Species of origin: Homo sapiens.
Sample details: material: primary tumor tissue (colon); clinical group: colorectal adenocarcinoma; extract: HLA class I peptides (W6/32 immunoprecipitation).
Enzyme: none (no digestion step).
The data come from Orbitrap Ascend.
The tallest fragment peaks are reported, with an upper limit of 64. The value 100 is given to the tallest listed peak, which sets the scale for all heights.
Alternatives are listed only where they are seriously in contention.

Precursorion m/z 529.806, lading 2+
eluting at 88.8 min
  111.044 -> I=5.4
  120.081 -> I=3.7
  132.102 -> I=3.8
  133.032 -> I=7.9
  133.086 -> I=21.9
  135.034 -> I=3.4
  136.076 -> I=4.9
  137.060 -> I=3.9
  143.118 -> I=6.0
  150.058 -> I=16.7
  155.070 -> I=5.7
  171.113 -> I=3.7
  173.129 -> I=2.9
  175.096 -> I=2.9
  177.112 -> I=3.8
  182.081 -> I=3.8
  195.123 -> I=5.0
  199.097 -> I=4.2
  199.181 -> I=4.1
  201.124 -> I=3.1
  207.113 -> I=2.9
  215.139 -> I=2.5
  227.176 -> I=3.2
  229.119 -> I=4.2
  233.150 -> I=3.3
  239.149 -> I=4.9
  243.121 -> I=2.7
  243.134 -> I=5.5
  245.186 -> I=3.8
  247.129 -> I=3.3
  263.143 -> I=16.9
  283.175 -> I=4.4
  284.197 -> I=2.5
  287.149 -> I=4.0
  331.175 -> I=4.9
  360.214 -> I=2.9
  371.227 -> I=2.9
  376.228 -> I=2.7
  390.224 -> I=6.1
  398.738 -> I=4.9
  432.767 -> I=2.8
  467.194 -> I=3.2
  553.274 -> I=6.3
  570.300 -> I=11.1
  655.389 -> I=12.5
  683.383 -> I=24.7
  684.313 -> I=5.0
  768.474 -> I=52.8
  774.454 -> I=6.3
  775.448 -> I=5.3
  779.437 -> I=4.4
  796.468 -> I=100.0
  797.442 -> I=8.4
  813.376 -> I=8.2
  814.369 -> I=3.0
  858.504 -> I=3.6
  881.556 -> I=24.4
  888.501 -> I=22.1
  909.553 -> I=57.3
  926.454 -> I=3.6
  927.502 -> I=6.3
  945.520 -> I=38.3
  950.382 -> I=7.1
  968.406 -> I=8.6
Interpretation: LGNERLLLM [very strong]
Molecular formula: C46H83N13O13S; Bond coverage: 7 of 8; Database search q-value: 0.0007; Order not shown by the fragments: E4-R5
Explained peaks: 143.118 is a2, 150.058 is y1, 171.113 is b2, 199.181 is internal LL-CO, 227.176 is internal LL, 263.143 is y2, 376.228 is y3, 390.224 is b7-NH3 2+, 398.738 is b7 2+, 553.274 is b5-NH3, 570.300 is b5, 655.389 is a6, 683.383 is b6, 768.474 is a7, 774.454 is y6, 779.437 is b7-NH3, 796.468 is b7, 881.556 is a8, 888.501 is y7, 909.553 is b8, 927.502 is y8-H2O, 945.520 is y8